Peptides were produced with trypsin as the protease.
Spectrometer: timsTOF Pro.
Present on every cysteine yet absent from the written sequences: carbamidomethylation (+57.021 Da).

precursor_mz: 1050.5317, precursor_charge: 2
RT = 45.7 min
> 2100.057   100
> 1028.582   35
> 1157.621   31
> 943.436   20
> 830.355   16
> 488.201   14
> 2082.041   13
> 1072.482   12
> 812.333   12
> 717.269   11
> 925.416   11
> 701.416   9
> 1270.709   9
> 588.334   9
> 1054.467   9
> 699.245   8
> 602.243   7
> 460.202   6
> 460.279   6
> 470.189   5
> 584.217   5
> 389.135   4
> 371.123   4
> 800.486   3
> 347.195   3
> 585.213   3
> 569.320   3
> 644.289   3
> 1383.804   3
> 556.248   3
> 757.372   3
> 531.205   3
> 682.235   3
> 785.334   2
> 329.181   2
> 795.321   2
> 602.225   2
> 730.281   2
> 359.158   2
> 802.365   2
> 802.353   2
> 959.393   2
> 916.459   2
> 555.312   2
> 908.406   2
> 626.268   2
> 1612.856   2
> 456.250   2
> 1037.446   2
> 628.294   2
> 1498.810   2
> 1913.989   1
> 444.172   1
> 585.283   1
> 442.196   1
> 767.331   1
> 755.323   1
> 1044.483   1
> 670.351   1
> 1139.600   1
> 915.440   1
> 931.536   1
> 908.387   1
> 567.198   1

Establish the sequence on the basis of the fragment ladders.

Precursor neutral mass is 2099.049 Da (m/z 1050.5317, charge state 2+).

y series, C-terminal end first, starting from the mass of water plus a proton (19.018):
y(n) 347.195: +328.177 = a gap, left open
y(n) 460.279: +113.084 = L/I
y(n) 588.334: +128.055 = Q
y(n) 701.416: +113.082 = L/I
y(n) 800.486: +99.070 = V
y(n) 931.536: +131.050 = M
y(n) 1028.582: +97.046 = P
y(n) 1157.621: +129.039 = E
y(n) 1270.709: +113.088 = L/I
y(n) 1383.804: +113.095 = L/I
y(n) 1612.856: +229.052 = possibly D + N
y(n) 1913.989: +301.133 = a gap, left open
Last y ion to MH+: 186.07 = possibly W, or A + D, or E + G

The b ions, taken from the N-terminus, build up from a proton (1.007):
b(n) 389.135: +388.128 = a gap, left open
b(n) 488.201: +99.066 = V
b(n) 602.243: +114.042 = N
b(n) 717.269: +115.026 = D
b(n) 830.355: +113.086 = L/I
b(n) 943.436: +113.081 = L/I
b(n) 1072.482: +129.046 = E

Between the cleavages of b 389.135 and y 1913.989, by the precursor mass: 202.06 = possibly A + M, or D + S

These singly charged ions give only part of the sequence: <186.07><202.06>VNDLLEPMVLQL<328.177>. L stands for leucine or isoleucine, which have the same mass.

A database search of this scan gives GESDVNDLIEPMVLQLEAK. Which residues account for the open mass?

GE accounts for the 186.07 gap (calc. 186.064).
SD accounts for the 202.06 gap (calc. 202.059).
EAK accounts for the 328.177 gap (calc. 328.175).
Peptide mass: 2099.046 Da (calculated).

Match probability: 0.99
Peak annotations: p at 2100.057, y9 at 1028.582, y10 at 1157.621, b9 at 943.436, b8 at 830.355, b5 at 488.201, b10 at 1072.482, b8-H2O at 812.333, b7 at 717.269, b9-H2O at 925.416, y6 at 701.416, y11 at 1270.709, y5 at 588.334, b10-H2O at 1054.467, b7-H2O at 699.245, b6 at 602.243, a5 at 460.202, y4 at 460.279, b5-H2O at 470.189, b4 at 389.135, b4-H2O at 371.123, y7 at 800.486, y3 at 347.195, b6-NH3 at 585.213, y12 at 1383.804, y3-H2O at 329.181, a8 at 802.353, y14 at 1612.856, y13 at 1498.810, y17 at 1913.989, DVND internal at 444.172, a10 at 1044.483, y10-H2O at 1139.600, a9 at 915.440, y8 at 931.536